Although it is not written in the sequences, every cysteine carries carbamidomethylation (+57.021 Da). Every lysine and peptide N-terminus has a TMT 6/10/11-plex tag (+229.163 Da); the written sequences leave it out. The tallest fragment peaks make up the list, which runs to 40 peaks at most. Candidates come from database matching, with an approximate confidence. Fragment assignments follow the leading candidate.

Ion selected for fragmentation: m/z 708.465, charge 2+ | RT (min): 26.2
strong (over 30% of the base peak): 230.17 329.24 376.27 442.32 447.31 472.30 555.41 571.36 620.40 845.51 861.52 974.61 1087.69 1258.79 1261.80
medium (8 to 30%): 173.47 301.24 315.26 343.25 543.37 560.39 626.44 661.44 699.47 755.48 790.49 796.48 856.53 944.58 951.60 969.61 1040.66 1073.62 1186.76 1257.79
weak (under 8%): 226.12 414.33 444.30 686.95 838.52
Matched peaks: 376.27 = y1 +K, 447.31 = y2 +A, 560.39 = y3 +I, 661.44 = y4 +T, 790.49 = y5 +E, 861.52 = y6 +A, 974.61 = y7 +L, 1087.69 = y8 +I, 329.24 = b1 +V, 442.32 = b2 +I, 555.41 = b3 +L, 626.44 = b4 +A, 755.48 = b5 +E, 856.53 = b6 +T, 969.61 = b7 +I, 1040.66 = b8 +A, 543.37 = y3-NH3, 838.52 = b6-H2O, 951.60 = b7-H2O, 301.24 = a1, 414.33 = a2, 699.47 = p-H2O++, 230.17 = tag ion
Possible sequences:
  VILAETIAK (prob. 99%)
Molecular formula: C60[13C]8H120N12[15N]2O17
Intensity explained: 55%
Backbone bonds with an ion: 8 of 8
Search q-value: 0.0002
From protein: Methylenetetrahydrofolate dehydrogenase [NAD(+)] (CTHT_0009210, G0S093)
Protein's organism: Chaetomium thermophilum
Probably co-isolated: LEVPQPFK (2+), giving 472.30 = b2, 571.36 = b3, 620.40 = y3, 796.48 = b5, 845.51 = y5, 944.58 = y6, 1073.62 = y7

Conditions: Species sampled: Thermochaetoides thermophila. Sample details: strain: CGMCC 3.17990; material: mycelium; medium: CCM medium; time: 3 days growth; temperature: 30, 50 and 55 °C mixed in one TMT set; fraction: 15. Digestion protease: trypsin. The instrument in this experiment was Q Exactive Plus; ions were fragmented by HCD.